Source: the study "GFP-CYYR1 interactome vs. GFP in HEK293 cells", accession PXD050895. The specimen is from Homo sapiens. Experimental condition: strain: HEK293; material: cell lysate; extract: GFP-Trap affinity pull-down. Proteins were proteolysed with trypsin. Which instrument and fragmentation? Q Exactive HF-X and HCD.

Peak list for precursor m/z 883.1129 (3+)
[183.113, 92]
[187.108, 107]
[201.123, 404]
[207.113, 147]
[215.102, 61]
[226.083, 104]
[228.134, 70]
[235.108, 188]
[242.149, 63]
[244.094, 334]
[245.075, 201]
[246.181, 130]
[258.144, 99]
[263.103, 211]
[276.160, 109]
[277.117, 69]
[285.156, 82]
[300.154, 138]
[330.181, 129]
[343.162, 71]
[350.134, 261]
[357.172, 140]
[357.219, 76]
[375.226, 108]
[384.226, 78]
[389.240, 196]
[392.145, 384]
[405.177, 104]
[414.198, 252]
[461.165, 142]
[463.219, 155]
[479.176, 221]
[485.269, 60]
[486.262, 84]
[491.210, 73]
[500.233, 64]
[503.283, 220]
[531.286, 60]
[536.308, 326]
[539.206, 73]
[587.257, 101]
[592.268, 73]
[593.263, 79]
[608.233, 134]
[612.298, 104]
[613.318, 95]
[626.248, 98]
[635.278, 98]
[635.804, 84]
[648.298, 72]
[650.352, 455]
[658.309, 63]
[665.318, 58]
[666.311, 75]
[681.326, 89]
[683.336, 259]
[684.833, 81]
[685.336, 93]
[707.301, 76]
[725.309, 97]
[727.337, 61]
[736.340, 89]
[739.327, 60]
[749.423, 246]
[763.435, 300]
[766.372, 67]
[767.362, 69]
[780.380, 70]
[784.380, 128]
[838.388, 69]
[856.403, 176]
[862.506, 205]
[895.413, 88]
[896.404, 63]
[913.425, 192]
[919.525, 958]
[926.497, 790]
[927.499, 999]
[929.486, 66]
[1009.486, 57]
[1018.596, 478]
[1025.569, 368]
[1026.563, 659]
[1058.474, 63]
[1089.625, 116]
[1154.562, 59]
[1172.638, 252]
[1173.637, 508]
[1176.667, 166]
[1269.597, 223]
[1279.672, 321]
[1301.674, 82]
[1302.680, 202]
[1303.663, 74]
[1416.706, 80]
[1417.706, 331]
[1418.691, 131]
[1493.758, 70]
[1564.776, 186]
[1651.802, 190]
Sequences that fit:
- AVENPTATEIQDVCSAVGLNVFLEK, probability 98%
Formula: C115H187N29O40S | Monoisotopic mass: 2646.3211 Da | Mass error: -1.6 ppm | Matched intensity: 32% | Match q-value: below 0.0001 | From protein: Signal recognition particle 19 kDa protein (SRP19, P09132) | Protein positions: 40-64 | Organism: Homo sapiens | Precursor neutral mass: 2646.317 Da | Residues the ladder does not order: A1-E3, P5-T6, I10-Q11, N20-V21, E24-K25
Assigned peaks:
mz,ion
276.160,y2
389.240,y3
536.308,y4
749.423,y6
862.506,y7
919.525,y8
1018.596,y9
1089.625,y10
1176.667,y11
1279.672,y12
1493.758,y14
300.154,b3
414.198,b4
612.298,b6
683.336,b7
784.380,b8
913.425,b9
1154.562,b11
1269.597,b12
258.144,y2-H2O
665.318,b7-H2O
666.311,b7-NH3
766.372,b8-H2O
767.362,b8-NH3
895.413,b9-H2O
896.404,b9-NH3
1009.486,b10-NH3
228.134,AVG internal
285.156,GLN internal
343.162,VEN internal
384.226,VGLN internal
500.233,PTATE internal
613.318,PTATEI internal